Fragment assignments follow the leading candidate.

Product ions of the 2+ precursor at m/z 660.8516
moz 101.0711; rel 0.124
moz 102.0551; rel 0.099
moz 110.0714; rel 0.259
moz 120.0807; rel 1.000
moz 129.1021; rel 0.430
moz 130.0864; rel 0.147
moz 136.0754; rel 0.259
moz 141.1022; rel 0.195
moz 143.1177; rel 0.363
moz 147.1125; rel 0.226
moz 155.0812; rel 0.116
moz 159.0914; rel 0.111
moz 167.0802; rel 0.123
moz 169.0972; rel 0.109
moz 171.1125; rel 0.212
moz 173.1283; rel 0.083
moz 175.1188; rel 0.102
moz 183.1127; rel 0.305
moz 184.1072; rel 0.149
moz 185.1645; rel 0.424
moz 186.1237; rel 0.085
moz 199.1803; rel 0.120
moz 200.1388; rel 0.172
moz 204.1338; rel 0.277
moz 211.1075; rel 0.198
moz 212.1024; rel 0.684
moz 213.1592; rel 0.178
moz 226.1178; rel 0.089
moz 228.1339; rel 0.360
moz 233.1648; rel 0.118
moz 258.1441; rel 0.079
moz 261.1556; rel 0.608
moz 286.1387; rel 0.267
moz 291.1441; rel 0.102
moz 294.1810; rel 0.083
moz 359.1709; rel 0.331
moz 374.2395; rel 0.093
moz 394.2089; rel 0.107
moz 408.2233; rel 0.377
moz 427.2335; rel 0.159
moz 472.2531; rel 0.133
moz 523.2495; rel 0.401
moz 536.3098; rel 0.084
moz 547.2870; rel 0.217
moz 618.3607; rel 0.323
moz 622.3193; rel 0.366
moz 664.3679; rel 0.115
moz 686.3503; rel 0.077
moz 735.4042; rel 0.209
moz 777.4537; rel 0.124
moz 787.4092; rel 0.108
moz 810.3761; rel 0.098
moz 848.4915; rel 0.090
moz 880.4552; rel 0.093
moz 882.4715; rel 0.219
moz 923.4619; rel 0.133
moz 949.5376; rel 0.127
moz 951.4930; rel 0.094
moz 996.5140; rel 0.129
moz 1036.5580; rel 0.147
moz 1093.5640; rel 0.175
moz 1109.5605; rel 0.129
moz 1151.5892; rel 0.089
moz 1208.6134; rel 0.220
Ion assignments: no ion series assigned
Sequence: unknown

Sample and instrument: Sample details: material: lung. Proteins were subjected to digestion with trypsin. Peptides were fragmented with HCD.